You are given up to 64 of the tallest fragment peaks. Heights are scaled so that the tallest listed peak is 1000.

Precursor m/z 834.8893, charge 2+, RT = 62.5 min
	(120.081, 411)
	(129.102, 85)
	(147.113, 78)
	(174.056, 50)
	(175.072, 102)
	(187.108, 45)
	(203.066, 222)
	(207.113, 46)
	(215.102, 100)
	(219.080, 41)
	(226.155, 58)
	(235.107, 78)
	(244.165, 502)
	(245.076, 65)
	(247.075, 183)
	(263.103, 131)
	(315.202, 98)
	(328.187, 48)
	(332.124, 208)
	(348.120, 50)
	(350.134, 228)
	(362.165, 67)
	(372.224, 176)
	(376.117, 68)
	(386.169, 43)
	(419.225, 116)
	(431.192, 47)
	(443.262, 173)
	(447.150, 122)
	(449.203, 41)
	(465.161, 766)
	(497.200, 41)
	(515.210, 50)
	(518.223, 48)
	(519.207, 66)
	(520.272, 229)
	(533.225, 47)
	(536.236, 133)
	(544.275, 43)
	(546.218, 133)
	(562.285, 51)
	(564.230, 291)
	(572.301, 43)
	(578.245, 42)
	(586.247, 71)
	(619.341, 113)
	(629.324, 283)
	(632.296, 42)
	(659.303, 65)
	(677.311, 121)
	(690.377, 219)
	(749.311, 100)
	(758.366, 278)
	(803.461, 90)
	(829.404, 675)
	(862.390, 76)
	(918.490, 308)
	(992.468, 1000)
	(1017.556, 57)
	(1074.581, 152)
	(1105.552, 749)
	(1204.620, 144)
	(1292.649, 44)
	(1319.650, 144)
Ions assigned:
- 992.47: y10
- 465.16: b4
- 1105.55: y11
- 829.40: y9
- 244.17: y2
- 120.08: Imm-F
- 564.23: b5
- 629.32: y7
- 758.37: y8
- 350.13: b3
- 203.07: b2
- 332.12: b3-H2O
- 372.22: y4
- 443.26: y5
- 1204.62: y12
- 1319.65: y13
- 546.22: b5-H2O
- 536.24: a5
- 263.10: int. FD
- 447.15: b4-H2O
- 677.31: b6
- 175.07: a2
- 215.10: int. DV
- 315.20: y3
- 129.10: y1-H2O
- 147.11: y1
- 235.11: int. SF
- 659.30: b6-H2O
- 226.16: y2-H2O
- 328.19: int. DVL
- 207.11: int. SF-CO
- 187.11: int. DV-CO
- 544.28: y11-H2O^2
- 572.30: y6
- 449.20: int. SFDV
Candidate: DSFDVLYAEGEAGAPK
Assignment confidence: firm, 99%
Precursor mass error: -2.3 ppm; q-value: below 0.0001; From protein: Chitooligosaccharide deacetylase (Pden_3795, A1B8L7); Taxon: Paracoccus denitrificans; Observed mass: 1667.764 Da

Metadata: Sample organism: Paracoccus denitrificans SD1. The sample: material: cells. Proteolytic enzyme: trypsin. The fragmentation method was HCD, and the measurements were made on Orbitrap Exploris 480.